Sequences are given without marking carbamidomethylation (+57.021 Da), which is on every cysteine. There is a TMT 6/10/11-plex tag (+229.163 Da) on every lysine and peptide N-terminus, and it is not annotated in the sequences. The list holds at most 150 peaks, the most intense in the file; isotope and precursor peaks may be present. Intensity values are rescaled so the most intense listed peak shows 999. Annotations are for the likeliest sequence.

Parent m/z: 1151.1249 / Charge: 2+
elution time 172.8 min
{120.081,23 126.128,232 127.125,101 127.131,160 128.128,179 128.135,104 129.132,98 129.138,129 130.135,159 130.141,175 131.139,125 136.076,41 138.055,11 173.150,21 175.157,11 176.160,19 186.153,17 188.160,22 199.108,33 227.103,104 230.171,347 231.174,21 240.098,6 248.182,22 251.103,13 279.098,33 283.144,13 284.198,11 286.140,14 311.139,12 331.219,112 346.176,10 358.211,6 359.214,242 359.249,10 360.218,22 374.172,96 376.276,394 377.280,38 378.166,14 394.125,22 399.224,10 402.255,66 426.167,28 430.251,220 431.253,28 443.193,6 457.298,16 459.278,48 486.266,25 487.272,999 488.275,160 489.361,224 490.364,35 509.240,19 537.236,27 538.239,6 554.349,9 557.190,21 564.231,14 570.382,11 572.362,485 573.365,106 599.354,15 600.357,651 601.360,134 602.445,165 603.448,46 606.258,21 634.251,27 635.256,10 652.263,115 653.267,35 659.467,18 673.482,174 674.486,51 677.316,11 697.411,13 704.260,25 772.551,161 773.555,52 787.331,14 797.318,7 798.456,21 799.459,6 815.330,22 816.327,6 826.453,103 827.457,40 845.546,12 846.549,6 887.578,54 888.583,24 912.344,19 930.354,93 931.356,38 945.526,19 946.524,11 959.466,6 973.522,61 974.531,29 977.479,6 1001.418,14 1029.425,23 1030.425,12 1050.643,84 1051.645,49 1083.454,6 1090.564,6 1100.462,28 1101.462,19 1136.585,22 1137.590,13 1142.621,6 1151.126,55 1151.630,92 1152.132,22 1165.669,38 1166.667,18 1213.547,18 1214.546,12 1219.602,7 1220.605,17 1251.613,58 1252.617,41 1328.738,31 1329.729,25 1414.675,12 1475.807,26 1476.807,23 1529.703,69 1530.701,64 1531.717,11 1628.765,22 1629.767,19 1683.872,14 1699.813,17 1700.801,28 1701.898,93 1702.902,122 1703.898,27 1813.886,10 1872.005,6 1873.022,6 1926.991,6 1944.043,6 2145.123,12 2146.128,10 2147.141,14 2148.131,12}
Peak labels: 120.081 is imm. F; 126.128 is reporter; 127.125 is reporter; 127.131 is reporter; 128.128 is reporter; 128.135 is reporter; 129.132 is reporter; 129.138 is reporter; 130.135 is reporter; 130.141 is reporter; 131.139 is reporter; 136.076 is imm. Y; 199.108 is internal-PE-CO; 227.103 is internal-PE; 230.171 is intact tag; 231.174 is intact tag isotope; 251.103 is internal-YD-CO; 279.098 is internal-YD; 283.144 is internal-FY-CO; 284.198 is internal-VAL; 286.140 is internal-DVA; 311.139 is internal-FY; 331.219 is a1; 359.214 is b1; 359.249 is y1-NH3; 360.218 is b1 isotope; 374.172 is internal-PEF; 376.276 is y1; 377.280 is y1 isotope; 378.166 is internal-YDV; 394.125 is internal-DYD; 399.224 is internal-DVAL; 402.255 is a2; 426.167 is internal-FYD; 430.251 is b2; 431.253 is b2 isotope; 459.278 is a3; 487.272 is b3; 488.275 is b3 isotope; 489.361 is y2; 490.364 is y2 isotope; 537.236 is internal-PEFY; 538.239 is internal-PEFY isotope; 557.190 is internal-YDYD; 572.362 is a4; 573.365 is a4 isotope; 600.357 is b4; 601.360 is b4 isotope; 602.445 is y3; 603.448 is y3 isotope; 652.263 is internal-PEFYD; 653.267 is internal-PEFYD isotope; 673.482 is y4; 674.486 is y4 isotope; 697.411 is b5; 772.551 is y5; 773.555 is y5 isotope; 798.456 is a6; 799.459 is a6 isotope; 815.330 is internal-PEFYDY; 816.327 is internal-PEFYDY isotope; 826.453 is b6; 827.457 is b6 isotope; 887.578 is y6; 888.583 is y6 isotope; 945.526 is a7; 946.524 is a7 isotope; 973.522 is b7; 974.531 is b7 isotope; 1050.643 is y7; 1051.645 is y7 isotope; 1136.585 is b8; 1137.590 is b8 isotope; 1151.126 is parent 2+; 1151.630 is parent 2+ isotope; 1152.132 is parent 2+ 2nd isotope; 1165.669 is y8; 1166.667 is y8 isotope; 1251.613 is b9; 1252.617 is b9 isotope; 1328.738 is y9; 1414.675 is b10; 1475.807 is y10; 1476.807 is y10 isotope; 1529.703 is b11; 1530.701 is b11 isotope; 1531.717 is b11 2nd isotope; 1628.765 is b12; 1629.767 is b12 isotope; 1699.813 is b13; 1701.898 is y12; 1702.902 is y12 isotope; 1703.898 is y12 2nd isotope; 1872.005 is y14; 1873.022 is y14 isotope
Candidates, best first:
1. EAGIPEFYDYDVALIK (very strong, 99%)
Modifications: only the fixed ones
Formula: C103[13C]8H167N19[15N]2O31
Monoisotopic mass: 2300.2346 Da
Mass error: +0.3 ppm
Share of listed intensity explained: 91%
Protein match: Complement factor B (CFB, P00751)
Residues: 566-581
Protein's organism: Homo sapiens
Observed mass: 2300.235 Da
Order taken from the database: none

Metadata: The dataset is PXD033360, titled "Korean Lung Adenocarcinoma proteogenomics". The biological material was derived from Homo sapiens. Sample conditions: material: lung tissue; clinical group: never-smoker lung adenocarcinoma without EGFR or ALK alteration; extract: tryptic peptides, high-pH reversed-phase fraction, global proteome; fraction: 8. Digest: trypsin. Acquisition: HCD on Q Exactive.